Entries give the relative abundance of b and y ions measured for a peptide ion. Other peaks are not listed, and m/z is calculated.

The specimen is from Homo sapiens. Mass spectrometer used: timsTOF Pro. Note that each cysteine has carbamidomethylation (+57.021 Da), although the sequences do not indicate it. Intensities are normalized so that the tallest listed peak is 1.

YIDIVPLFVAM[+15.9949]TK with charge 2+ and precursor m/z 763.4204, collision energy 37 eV
> x = 248.160, height = 0.145, label = y2
> x = 277.155, height = 0.312, label = b2
> x = 392.182, height = 1.000, label = b3
> x = 395.196, height = 0.170, label = y3
> x = 466.233, height = 0.214, label = y4
> x = 505.266, height = 0.591, label = b4
> x = 565.301, height = 0.221, label = y5
> x = 604.334, height = 0.279, label = b5
> x = 701.387, height = 0.159, label = b6
> x = 712.370, height = 0.602, label = y6
> x = 825.454, height = 0.326, label = y7
> x = 922.507, height = 0.663, label = y8
> x = 1021.575, height = 0.177, label = y9
> x = 1134.659, height = 0.047, label = y10
> x = 1249.686, height = 0.185, label = y11
> x = 1362.770, height = 0.043, label = y12

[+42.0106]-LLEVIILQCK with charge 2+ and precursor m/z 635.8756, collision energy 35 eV
> x = 269.186, height = 0.286, label = b2
> x = 307.143, height = 0.427, label = y2
> x = 398.229, height = 0.927, label = b3
> x = 435.202, height = 0.768, label = y3
> x = 497.297, height = 0.359, label = b4
> x = 548.286, height = 0.659, label = y4
> x = 610.381, height = 0.132, label = b5
> x = 661.370, height = 1.000, label = y5
> x = 774.454, height = 0.923, label = y6
> x = 873.523, height = 0.623, label = y7
> x = 1002.565, height = 0.655, label = y8
> x = 1115.649, height = 0.195, label = y9

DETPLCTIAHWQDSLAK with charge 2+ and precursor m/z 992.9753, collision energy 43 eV
> x = 346.124, height = 0.440, label = b3
> x = 418.266, height = 0.589, label = y4
> x = 533.293, height = 1.000, label = y5
> x = 556.261, height = 0.369, label = b5
> x = 661.352, height = 0.738, label = y6
> x = 716.292, height = 0.078, label = b6
> x = 817.340, height = 0.156, label = b7
> x = 847.431, height = 0.156, label = y7
> x = 984.490, height = 0.638, label = y8
> x = 1055.527, height = 0.333, label = y9
> x = 1168.611, height = 0.177, label = y10
> x = 1269.659, height = 0.206, label = y11
> x = 1429.689, height = 0.326, label = y12

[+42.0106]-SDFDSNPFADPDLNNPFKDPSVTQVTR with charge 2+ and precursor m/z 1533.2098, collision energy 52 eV
> x = 507.172, height = 1.000, label = b4
> x = 708.247, height = 0.634, label = b6
> x = 790.442, height = 0.915, label = y7
> x = 887.495, height = 0.854, label = y8
> x = 952.368, height = 0.598, label = b8
> x = 1002.521, height = 0.281, label = y9
> x = 1138.432, height = 0.122, label = b10
> x = 1374.738, height = 0.305, label = y12
> x = 1488.781, height = 0.134, label = y13
> x = 1602.823, height = 0.402, label = y14

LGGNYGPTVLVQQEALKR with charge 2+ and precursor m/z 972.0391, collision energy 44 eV
> x = 303.214, height = 0.652, label = y2
> x = 342.177, height = 0.226, label = b4
> x = 416.298, height = 0.504, label = y3
> x = 487.335, height = 0.565, label = y4
> x = 505.241, height = 1.000, label = b5
> x = 562.262, height = 0.261, label = b6
> x = 616.378, height = 0.304, label = y5
> x = 744.436, height = 0.861, label = y6
> x = 760.362, height = 0.104, label = b8
> x = 859.431, height = 0.496, label = b9
> x = 872.495, height = 0.739, label = y7
> x = 971.563, height = 0.626, label = y8
> x = 972.515, height = 0.539, label = b10
> x = 1071.583, height = 0.183, label = b11
> x = 1084.647, height = 0.356, label = y9
> x = 1183.716, height = 0.478, label = y10
> x = 1199.642, height = 0.087, label = b12
> x = 1284.763, height = 0.400, label = y11
> x = 1381.816, height = 0.348, label = y12
> x = 1438.838, height = 0.644, label = y13

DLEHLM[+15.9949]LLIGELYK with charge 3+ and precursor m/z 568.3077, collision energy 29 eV
> x = 310.176, height = 1.000, label = y2
> x = 378.173, height = 0.304, label = b6++
> x = 423.260, height = 0.179, label = y3
> x = 434.715, height = 0.188, label = b7++
> x = 491.257, height = 0.217, label = b8++
> x = 495.220, height = 0.237, label = b4
> x = 548.310, height = 0.222, label = y9++
> x = 552.303, height = 0.256, label = y4
> x = 576.310, height = 0.309, label = b10++
> x = 608.304, height = 0.749, label = b5
> x = 609.324, height = 0.889, label = y5
> x = 673.381, height = 0.324, label = y11++
> x = 722.408, height = 0.980, label = y6
> x = 737.902, height = 0.208, label = y12++
> x = 755.339, height = 0.517, label = b6
> x = 835.492, height = 0.507, label = y7
> x = 868.423, height = 0.584, label = b7
> x = 948.576, height = 0.048, label = y8
> x = 981.507, height = 0.304, label = b8
> x = 1094.591, height = 0.193, label = b9

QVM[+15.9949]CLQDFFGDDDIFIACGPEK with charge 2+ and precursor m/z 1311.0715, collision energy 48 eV
> x = 373.208, height = 0.833, label = y3
> x = 375.170, height = 0.917, label = b3
> x = 430.230, height = 0.726, label = y4
> x = 535.200, height = 1.000, label = b4
> x = 590.260, height = 0.357, label = y5
> x = 648.284, height = 0.357, label = b5
> x = 661.297, height = 0.738, label = y6
> x = 774.381, height = 0.322, label = y7
> x = 776.343, height = 0.417, label = b6
> x = 891.370, height = 0.298, label = b7
> x = 921.450, height = 0.988, label = y8
> x = 1038.438, height = 0.131, label = b8
> x = 1149.561, height = 0.440, label = y10
> x = 1185.507, height = 0.250, label = b9
> x = 1264.588, height = 0.464, label = y11
> x = 1436.636, height = 0.250, label = y13

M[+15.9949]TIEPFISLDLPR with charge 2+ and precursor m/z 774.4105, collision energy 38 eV
> x = 249.090, height = 0.738, label = b2
> x = 272.172, height = 0.309, label = y2
> x = 362.174, height = 0.282, label = b3
> x = 385.256, height = 0.315, label = y3
> x = 491.217, height = 0.456, label = b4
> x = 500.283, height = 0.148, label = y4
> x = 613.367, height = 0.242, label = y5
> x = 700.399, height = 0.322, label = y6
> x = 813.483, height = 0.215, label = y7
> x = 848.422, height = 0.074, label = b7
> x = 935.454, height = 0.221, label = b8
> x = 960.551, height = 0.403, label = y8
> x = 1057.604, height = 1.000, label = y9
> x = 1186.647, height = 0.161, label = y10
> x = 1276.649, height = 0.141, label = b11
> x = 1299.731, height = 0.148, label = y11

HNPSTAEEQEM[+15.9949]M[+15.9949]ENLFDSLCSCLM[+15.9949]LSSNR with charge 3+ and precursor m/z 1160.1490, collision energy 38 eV
> x = 252.109, height = 0.339, label = b2
> x = 289.162, height = 0.551, label = y2
> x = 376.194, height = 0.512, label = y3
> x = 436.194, height = 0.465, label = b4
> x = 463.226, height = 0.953, label = y4
> x = 537.242, height = 0.276, label = b5
> x = 576.310, height = 0.890, label = y5
> x = 608.279, height = 0.441, label = b6
> x = 622.265, height = 0.543, label = y10++
> x = 678.807, height = 0.441, label = y11++
> x = 709.272, height = 0.488, label = b12++
> x = 722.323, height = 0.583, label = y12++
> x = 723.345, height = 0.307, label = y6
> x = 737.321, height = 0.543, label = b7
> x = 773.793, height = 0.425, label = b13++
> x = 779.837, height = 0.087, label = y13++
> x = 830.814, height = 0.362, label = b14++
> x = 836.429, height = 0.527, label = y7
> x = 853.371, height = 0.599, label = y14++
> x = 866.364, height = 0.441, label = b8
> x = 887.356, height = 0.779, label = b15++
> x = 960.891, height = 0.417, label = b16++
> x = 966.934, height = 0.402, label = y16++
> x = 994.422, height = 0.590, label = b9
> x = 996.460, height = 0.583, label = y8
> x = 1018.404, height = 0.708, label = b17++
> x = 1061.920, height = 0.220, label = b18++
> x = 1083.492, height = 0.299, label = y9
> x = 1104.973, height = 0.386, label = y18++
> x = 1118.462, height = 0.370, label = b19++
> x = 1178.491, height = 0.394, label = y19++
> x = 1198.477, height = 0.472, label = b20++
> x = 1241.993, height = 0.283, label = b21++
> x = 1243.012, height = 1.000, label = y20++
> x = 1243.523, height = 0.346, label = y10
> x = 1270.500, height = 0.079, label = b11
> x = 1356.607, height = 0.173, label = y11
> x = 1371.563, height = 0.551, label = y22++
> x = 1378.551, height = 0.543, label = b23++
> x = 1443.639, height = 0.370, label = y12
> x = 1508.610, height = 0.606, label = b25++
> x = 1552.126, height = 0.362, label = b26++
> x = 1558.666, height = 0.189, label = y13
> x = 1614.169, height = 0.386, label = y27++